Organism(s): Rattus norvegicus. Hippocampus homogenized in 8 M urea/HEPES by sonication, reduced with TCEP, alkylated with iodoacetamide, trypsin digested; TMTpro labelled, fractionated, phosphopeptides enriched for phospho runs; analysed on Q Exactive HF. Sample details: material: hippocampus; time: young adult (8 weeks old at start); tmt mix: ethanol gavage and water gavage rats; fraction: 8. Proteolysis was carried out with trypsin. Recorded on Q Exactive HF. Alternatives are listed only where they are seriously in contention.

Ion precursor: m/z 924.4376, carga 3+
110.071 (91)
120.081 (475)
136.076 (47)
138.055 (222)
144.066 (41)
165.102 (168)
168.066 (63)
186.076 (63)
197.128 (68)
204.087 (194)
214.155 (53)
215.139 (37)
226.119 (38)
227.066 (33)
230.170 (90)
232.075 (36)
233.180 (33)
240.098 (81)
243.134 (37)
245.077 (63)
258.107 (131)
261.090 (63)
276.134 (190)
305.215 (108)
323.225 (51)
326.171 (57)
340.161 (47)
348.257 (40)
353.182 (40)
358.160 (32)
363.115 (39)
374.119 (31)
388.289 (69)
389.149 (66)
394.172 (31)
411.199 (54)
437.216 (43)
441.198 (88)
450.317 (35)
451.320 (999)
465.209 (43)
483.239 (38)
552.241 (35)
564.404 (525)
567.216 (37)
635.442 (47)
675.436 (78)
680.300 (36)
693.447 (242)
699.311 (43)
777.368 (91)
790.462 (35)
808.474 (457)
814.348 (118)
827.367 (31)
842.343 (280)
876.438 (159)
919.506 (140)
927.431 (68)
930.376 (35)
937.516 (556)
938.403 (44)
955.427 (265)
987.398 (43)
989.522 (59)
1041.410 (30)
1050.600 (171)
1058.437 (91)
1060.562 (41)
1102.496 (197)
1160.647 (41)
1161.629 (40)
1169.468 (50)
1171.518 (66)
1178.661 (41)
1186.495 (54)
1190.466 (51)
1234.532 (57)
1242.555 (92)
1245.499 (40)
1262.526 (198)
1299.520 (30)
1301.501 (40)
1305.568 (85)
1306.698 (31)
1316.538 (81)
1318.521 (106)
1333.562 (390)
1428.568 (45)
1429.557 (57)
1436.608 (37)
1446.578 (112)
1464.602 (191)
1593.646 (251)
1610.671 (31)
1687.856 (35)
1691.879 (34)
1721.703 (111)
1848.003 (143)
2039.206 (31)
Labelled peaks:
y1 +K(+304.21) 451.32
y2 +I 564.40
y3 +E 693.45
y4 +D 808.47
y5 +E 937.52
y6 +I 1050.60
y7 +Q 1178.66
b2 +FQ 276.13
b7 842.34
b8 +I 955.43
b9 +F 1102.50
b10 +C(+57.02) 1262.53
b11 +A 1333.56
b12 +M 1464.60
b13 +E 1593.65
b14 +Q 1721.70
y3-H2O 675.44
y4-H2O 790.46
y5-H2O 919.51
y7-H2O 1160.65
y7-NH3 1161.63
b8-NH3 938.40
b10-NH3 1245.50
b11-NH3 1316.54
a7 814.35
a8 927.43
a10 1234.53
a11 1305.57
a12 1436.61
int IE-CO 215.14
int ED-H2O 227.07
int C(+57.02)A 232.08
int EQ-H2O 240.10
int IE 243.13
int ED 245.08
int EQ 258.11
int ME 261.09
int IED 358.16
int C(+57.02)AM 363.12
int EDE 374.12
int MEQ 389.15
int DAHI 437.22
immonium H 110.07
immonium F 120.08
tag ion 305.22
Proposed sequence: FQQDDAHIFC(+57.02)AMEQIEDEIK(+304.21) (99%)
Mods: carbamidomethylation on C10 and a TMTpro tag on K20
Molecular formula: C114[13C]7H184N28[15N]2O40S2
Calculated mass: 2770.2903 Da
Mass error: +0.2 ppm
Share of listed intensity explained: 68%
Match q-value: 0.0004
Neutral mass: 2770.291 Da